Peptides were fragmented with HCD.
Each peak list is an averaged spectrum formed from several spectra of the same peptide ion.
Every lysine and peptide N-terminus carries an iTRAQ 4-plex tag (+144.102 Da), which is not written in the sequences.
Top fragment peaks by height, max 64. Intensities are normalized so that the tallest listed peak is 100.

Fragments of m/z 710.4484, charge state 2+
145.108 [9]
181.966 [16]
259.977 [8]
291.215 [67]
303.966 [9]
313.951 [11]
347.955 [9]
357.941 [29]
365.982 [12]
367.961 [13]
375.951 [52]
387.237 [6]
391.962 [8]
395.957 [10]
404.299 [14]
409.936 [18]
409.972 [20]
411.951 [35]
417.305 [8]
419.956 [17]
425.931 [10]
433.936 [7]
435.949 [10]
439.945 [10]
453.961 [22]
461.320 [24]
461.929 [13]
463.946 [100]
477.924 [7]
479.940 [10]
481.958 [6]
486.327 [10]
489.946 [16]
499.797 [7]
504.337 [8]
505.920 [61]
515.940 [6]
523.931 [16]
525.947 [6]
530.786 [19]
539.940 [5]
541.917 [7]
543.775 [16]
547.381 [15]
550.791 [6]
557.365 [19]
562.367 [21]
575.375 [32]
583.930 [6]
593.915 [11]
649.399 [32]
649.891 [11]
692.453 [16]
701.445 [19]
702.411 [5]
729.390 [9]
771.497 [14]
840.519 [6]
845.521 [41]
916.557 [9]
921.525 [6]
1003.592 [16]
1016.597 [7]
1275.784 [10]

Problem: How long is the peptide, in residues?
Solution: The peptide has 10 residues.

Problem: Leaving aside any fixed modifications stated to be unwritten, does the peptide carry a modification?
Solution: No, none to report.

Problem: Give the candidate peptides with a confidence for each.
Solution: KSAPVSTGIK - very strong, 99%

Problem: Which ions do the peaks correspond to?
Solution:
ion	m/z
y1	291.215
y2	404.299
y3	461.320
y4	562.367
y5	649.399
y7	845.521
y8	916.557
y9	1003.592
b1	417.305
b2	504.337
b3	575.375
b5	771.497
b8	1016.597
b2-H2O	486.327
b3-H2O	557.365
b6-H2O	840.519
b8-H2O²⁺	499.797
a3	547.381
precursor-H2O²⁺	701.445
intact tag	145.108

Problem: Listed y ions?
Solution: y1, y2, y3, y4, y5, y7, y8 and y9.

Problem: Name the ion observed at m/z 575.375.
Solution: The ion at m/z 575.375 is b3, corresponding to the first 3 residues (KSA), charge 1+.